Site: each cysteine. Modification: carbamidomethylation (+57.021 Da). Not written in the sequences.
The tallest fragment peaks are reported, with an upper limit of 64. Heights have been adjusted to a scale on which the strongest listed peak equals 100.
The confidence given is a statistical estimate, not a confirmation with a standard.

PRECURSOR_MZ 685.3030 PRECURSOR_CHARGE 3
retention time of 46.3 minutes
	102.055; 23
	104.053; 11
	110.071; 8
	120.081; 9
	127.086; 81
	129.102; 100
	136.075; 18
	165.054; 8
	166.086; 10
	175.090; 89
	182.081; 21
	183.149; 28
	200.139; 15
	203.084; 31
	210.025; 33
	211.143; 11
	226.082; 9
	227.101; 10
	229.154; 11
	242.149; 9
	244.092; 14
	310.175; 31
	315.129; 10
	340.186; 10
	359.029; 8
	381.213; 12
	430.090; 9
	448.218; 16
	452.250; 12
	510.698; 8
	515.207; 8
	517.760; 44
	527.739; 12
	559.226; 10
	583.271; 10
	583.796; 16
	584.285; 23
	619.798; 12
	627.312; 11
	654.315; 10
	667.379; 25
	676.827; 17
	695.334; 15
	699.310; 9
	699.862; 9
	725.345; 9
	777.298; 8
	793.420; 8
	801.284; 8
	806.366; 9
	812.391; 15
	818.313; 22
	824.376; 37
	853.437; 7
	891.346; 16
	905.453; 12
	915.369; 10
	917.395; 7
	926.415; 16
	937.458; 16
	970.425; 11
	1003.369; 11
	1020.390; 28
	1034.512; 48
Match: AMDDKSENEPIENEAAKY
Posterior probability: 99%
Also possible: nothing close
Mods: none
Precursor error: -3.6 ppm
Share of listed intensity explained: 52%
Cleavages seen: 10 of 17
Species: Homo sapiens
Observed mass: 2052.887 Da
Order taken from the database: A1-M2, D3-N8, N13-E14
Fragment annotation:
| m/z | ion |
|---|---|
| 102.055 | imm. E |
| 104.053 | imm. M |
| 136.075 | imm. Y |
| 175.090 | a2+ |
| 182.081 | y1+ |
| 183.149 | internal PI-CO |
| 200.139 | internal AK |
| 203.084 | b2+ |
| 211.143 | internal PI |
| 226.082 | internal EN-H2O |
| 227.101 | internal EP |
| 244.092 | internal EN |
| 310.175 | y2+ |
| 315.129 | internal NEA |
| 340.186 | internal EPI |
| 381.213 | y3+ |
| 452.250 | y4+ |
| 510.698 | b9++ |
| 517.760 | y9++ |
| 559.226 | b10++ |
| 583.271 | internal PIENE |
| 695.334 | y6+ |
| 806.366 | y7-H2O+ |
| 824.376 | y7+ |
| 891.346 | b8+ |
| 926.415 | y16++ |
| 937.458 | y8+ |
| 1003.369 | b9-NH3+ |
| 1020.390 | b9+ |
| 1034.512 | y9+ |

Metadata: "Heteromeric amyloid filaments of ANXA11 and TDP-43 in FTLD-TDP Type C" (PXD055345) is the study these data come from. Sampled organism(s): Homo sapiens. Recorded for this sample: material: prefrontal cortex, sarkosyl-insoluble filament extract; clinical group: FTLD-TDP type C; extract: sarkosyl-insoluble, chymotrypsin digest; fraction: 1. The peptides result from digestion with chymotrypsin. The mass spectrometer used was Q Exactive Plus, with HCD as the fragmentation method.